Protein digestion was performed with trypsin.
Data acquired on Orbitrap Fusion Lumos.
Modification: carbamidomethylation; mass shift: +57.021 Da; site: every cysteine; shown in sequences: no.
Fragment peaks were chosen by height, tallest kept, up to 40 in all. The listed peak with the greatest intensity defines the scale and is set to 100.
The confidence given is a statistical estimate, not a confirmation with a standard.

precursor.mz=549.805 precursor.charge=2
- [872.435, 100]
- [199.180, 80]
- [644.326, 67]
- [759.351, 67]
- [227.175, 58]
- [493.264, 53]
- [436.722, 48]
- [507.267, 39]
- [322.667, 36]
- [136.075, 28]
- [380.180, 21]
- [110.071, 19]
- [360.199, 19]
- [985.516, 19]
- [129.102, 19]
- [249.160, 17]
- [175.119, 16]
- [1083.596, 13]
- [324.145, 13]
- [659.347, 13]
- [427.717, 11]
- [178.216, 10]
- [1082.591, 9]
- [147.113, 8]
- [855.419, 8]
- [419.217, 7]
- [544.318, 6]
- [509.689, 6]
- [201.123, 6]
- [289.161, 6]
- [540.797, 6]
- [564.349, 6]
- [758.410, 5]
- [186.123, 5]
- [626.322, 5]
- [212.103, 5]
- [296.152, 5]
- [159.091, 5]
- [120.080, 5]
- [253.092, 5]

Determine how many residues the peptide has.
It has 9 residues.

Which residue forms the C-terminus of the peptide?
Arginine, R.

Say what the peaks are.
y1 +R at 175.119, y2 +N at 289.161, y3 +A at 360.199, y4 +F at 507.267, y5 +H at 644.326, y5++ at 322.667, y6 +D at 759.351, y6++ at 380.180, y7 +L at 872.435, y7++ at 436.722, y8 +L at 985.516, y8++ at 493.264, b2 +IL at 227.175, y7-H2O++ at 427.717, a2 at 199.180, p-H2O++ at 540.797, DH internal at 253.092, imm(H) at 110.071, imm(F) at 120.080

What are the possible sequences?
ILLDHFANR
Confidence in the match: very strong

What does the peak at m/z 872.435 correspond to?
The annotation at m/z 872.435 is y7, which stands for the last 7 residues (LDHFANR), charge 1+.

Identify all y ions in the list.
y1, y2, y3, y4, y5, y6, y7 and y8.